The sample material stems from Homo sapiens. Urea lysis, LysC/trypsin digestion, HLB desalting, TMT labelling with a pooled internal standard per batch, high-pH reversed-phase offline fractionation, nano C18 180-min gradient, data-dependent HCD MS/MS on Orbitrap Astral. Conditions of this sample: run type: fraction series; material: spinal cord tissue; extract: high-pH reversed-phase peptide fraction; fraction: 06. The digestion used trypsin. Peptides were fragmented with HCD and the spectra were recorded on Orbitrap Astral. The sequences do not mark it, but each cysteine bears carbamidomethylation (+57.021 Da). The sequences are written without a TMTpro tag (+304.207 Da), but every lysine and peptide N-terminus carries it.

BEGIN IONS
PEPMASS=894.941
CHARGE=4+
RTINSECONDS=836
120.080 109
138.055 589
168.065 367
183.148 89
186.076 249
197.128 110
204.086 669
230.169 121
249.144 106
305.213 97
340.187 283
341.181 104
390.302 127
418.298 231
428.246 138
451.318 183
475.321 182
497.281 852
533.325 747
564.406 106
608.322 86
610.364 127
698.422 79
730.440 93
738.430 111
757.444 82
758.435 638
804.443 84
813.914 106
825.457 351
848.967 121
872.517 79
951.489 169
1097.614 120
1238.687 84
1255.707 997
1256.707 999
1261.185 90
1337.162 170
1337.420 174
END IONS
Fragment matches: no assignments
Leading candidate: none found